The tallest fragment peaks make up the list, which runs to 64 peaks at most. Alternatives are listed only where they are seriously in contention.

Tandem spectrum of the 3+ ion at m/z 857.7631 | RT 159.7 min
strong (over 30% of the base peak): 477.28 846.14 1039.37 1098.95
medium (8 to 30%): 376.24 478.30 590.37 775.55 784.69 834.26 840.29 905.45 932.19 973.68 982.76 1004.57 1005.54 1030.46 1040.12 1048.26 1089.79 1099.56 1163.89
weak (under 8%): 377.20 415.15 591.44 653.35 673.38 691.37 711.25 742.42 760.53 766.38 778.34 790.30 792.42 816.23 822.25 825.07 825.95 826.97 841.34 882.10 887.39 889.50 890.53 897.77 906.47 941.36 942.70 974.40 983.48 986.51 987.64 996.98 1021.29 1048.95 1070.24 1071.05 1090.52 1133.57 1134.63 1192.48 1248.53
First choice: VESVFETLVEDSAEEESTLTK[TMT6plex] - very high
Modified residues: a TMT 6/10/11-plex tag on K21; Molecular formula: C108[13C]4H180N23[15N]O44; Theoretical neutral mass: 2570.2690 Da; Matched intensity: 59%; Bond coverage: 9 of 20; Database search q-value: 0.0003; Protein match: Hypoxia up-regulated protein 1 (HYOU1, Q9Y4L1); Precursor neutral mass: 2570.267 Da
Marked peaks:
  376.24 y1
  377.20 y1 iso1
  415.15 b4
  477.28 y2
  478.30 y2 iso1
  590.37 y3
  591.44 y3 iso1
  760.53 y5-H2O
  775.55 y12-H2O 2+
  784.69 y12 2+
  792.42 b7
  834.26 y13 2+
  887.39 b8-H2O
  889.50 y6-H2O
  905.45 b8
  906.47 b8 iso1
  932.19 y15-H2O 2+ or b17-H2O 2+
  986.51 b9-H2O
  987.64 b9-H2O iso1
  1004.57 b9
  1039.37 b19-H2O 2+
  1048.26 b19 2+
  1098.95 b20 2+
  1133.57 b10
  1248.53 b11

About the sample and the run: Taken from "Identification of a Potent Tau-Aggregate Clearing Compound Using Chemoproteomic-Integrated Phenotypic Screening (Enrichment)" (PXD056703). The sample analysed here came from Homo sapiens. Live SH-SY5Y cells treated with probe (5 µM) ± competitor (25 µM) 30 min; lysis, CuAAC click to biotin-azide, MeOH/CHCl3 precipitation, reduction/alkylation, streptavidin enrichment, on-bead trypsin digestion, TMT labelling, fractionation; Orbitrap Fusion Lumos. The sample: strain: SH-SY5Y; material: cell lysate; extract: streptavidin enrichment of probe-labelled proteins. The enzyme used for digestion was trypsin. Fragment spectra were generated by CID and measured on Orbitrap Fusion Lumos. The fragment scans are low resolution (about ±0.5 m/z).